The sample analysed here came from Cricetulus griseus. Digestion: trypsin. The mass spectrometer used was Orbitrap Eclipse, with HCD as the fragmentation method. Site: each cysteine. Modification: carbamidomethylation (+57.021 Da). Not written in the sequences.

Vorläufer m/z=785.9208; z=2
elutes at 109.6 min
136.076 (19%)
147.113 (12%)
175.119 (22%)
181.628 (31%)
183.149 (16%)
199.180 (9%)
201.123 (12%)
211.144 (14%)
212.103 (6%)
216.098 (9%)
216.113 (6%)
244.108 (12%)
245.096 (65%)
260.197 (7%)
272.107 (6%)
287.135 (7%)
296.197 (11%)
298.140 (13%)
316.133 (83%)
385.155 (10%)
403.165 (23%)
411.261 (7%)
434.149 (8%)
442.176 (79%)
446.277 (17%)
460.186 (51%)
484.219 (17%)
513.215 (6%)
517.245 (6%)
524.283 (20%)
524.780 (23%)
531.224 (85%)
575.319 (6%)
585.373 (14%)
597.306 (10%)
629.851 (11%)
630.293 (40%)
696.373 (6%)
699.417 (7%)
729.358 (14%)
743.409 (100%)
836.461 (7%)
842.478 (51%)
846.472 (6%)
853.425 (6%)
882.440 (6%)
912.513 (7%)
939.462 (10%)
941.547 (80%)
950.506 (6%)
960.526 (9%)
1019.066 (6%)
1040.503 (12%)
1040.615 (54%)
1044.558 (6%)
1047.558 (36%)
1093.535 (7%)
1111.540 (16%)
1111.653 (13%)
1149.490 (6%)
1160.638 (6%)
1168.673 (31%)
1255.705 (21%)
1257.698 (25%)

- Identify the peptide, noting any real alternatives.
  (ac)-AMASGAVVVPAEWIK [very strong, 99%]

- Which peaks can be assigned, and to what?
  y1 = 147.11, internal ASG = 216.10, b2 = 245.10, y2 = 260.20, internal ASGA = 287.14, internal VVP = 296.20, internal PAE = 298.14, b3 = 316.13, b4-H2O = 385.16, b4 = 403.17, b5-H2O = 442.18, y3 = 446.28, b5 = 460.19, internal PAEW = 484.22, b6-H2O = 513.22, b6 = 531.22, y4 = 575.32, internal PAEWI = 597.31, b7 = 630.29, b8 = 729.36, y6 = 743.41, y7 = 842.48, y8 = 941.55, y9 = 1040.62, y10 = 1111.65, y11 = 1168.67, y12 = 1255.71

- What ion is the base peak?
  mz=743.409; ion=y6; description=the last 6 residues (PAEWIK), charge 1+